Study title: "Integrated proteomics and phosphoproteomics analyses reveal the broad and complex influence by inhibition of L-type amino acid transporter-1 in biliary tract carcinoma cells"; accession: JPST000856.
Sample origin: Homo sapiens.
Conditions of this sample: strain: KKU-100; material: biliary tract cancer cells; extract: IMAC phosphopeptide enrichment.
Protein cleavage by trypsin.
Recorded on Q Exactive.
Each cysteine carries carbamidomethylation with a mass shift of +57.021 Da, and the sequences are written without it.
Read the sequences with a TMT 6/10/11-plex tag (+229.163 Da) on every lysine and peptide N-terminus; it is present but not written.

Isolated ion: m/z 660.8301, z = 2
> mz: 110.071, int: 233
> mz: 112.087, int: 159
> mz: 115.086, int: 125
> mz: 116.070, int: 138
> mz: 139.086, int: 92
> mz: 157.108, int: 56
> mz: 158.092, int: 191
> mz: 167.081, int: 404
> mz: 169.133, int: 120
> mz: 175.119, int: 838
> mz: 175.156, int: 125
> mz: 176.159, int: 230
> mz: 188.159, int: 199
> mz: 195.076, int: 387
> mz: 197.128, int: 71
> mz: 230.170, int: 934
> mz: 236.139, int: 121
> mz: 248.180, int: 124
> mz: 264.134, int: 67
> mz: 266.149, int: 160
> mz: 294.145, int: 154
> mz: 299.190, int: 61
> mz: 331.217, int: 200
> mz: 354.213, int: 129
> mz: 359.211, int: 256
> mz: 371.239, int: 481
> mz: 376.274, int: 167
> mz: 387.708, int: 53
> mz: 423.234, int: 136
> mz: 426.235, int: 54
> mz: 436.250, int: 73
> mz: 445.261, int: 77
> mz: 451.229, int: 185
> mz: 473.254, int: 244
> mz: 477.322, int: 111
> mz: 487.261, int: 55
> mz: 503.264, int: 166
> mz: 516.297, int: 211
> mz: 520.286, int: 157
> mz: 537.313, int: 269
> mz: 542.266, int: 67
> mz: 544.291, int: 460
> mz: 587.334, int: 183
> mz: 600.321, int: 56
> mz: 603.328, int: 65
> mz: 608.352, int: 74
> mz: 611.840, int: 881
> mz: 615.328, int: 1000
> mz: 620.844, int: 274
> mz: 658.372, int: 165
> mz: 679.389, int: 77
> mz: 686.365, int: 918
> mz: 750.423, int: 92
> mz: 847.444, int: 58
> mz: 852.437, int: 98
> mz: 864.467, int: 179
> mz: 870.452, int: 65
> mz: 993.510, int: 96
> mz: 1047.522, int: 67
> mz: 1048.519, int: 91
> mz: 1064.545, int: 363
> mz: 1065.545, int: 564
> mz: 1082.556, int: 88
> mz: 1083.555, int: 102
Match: ENAAAPS[Phospho]PVR
Conf.: near certain, 99%
Runners-up: -
Elemental formula: C50[13C]4H91N15[15N]O20P
Precursor mass error: +1.4 ppm
Bond coverage: 7 of 9
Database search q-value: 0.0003
From protein: Paralemmin-1 (PALM, O75781)
Location: 110-119
Precursor neutral mass: 1319.646 Da
Order taken from the database: P6-S7, P8-V9
Annotated peaks:
> mz: 110.071, int: 233 unassigned
> mz: 112.087, int: 159 imm. R-17
> mz: 115.086, int: 125 unassigned
> mz: 116.070, int: 138 unassigned
> mz: 139.086, int: 92 unassigned
> mz: 157.108, int: 56 y1-18
> mz: 158.092, int: 191 y1-17
> mz: 167.081, int: 404 unassigned
> mz: 169.133, int: 120 internal PV-28
> mz: 175.119, int: 838 y1
> mz: 175.156, int: 125 unassigned
> mz: 176.159, int: 230 unassigned
> mz: 188.159, int: 199 unassigned
> mz: 195.076, int: 387 unassigned
> mz: 197.128, int: 71 internal PV
> mz: 230.170, int: 934 intact tag
> mz: 236.139, int: 121 unassigned
> mz: 248.180, int: 124 unassigned
> mz: 264.134, int: 67 unassigned
> mz: 266.149, int: 160 unassigned
> mz: 294.145, int: 154 unassigned
> mz: 299.190, int: 61 unassigned
> mz: 331.217, int: 200 a1
> mz: 354.213, int: 129 y3-17
> mz: 359.211, int: 256 b1
> mz: 371.239, int: 481 y3
> mz: 376.274, int: 167 unassigned
> mz: 387.708, int: 53 unassigned
> mz: 423.234, int: 136 unassigned
> mz: 426.235, int: 54 unassigned
> mz: 436.250, int: 73 unassigned
> mz: 445.261, int: 77 a2
> mz: 451.229, int: 185 unassigned
> mz: 473.254, int: 244 b2
> mz: 477.322, int: 111 unassigned
> mz: 487.261, int: 55 unassigned
> mz: 503.264, int: 166 unassigned
> mz: 516.297, int: 211 a3
> mz: 520.286, int: 157 unassigned
> mz: 537.313, int: 269 y5-98
> mz: 542.266, int: 67 unassigned
> mz: 544.291, int: 460 b3
> mz: 587.334, int: 183 a4
> mz: 600.321, int: 56 unassigned
> mz: 603.328, int: 65 unassigned
> mz: 608.352, int: 74 y6-98
> mz: 611.840, int: 881 precursor-98^2
> mz: 615.328, int: 1000 b4
> mz: 620.844, int: 274 unassigned
> mz: 658.372, int: 165 a5
> mz: 679.389, int: 77 y7-98
> mz: 686.365, int: 918 b5
> mz: 750.423, int: 92 y8-98
> mz: 847.444, int: 58 unassigned
> mz: 852.437, int: 98 b7-98
> mz: 864.467, int: 179 y9-98
> mz: 870.452, int: 65 unassigned
> mz: 993.510, int: 96 unassigned
> mz: 1047.522, int: 67 unassigned
> mz: 1048.519, int: 91 unassigned
> mz: 1064.545, int: 363 unassigned
> mz: 1065.545, int: 564 unassigned
> mz: 1082.556, int: 88 unassigned
> mz: 1083.555, int: 102 unassigned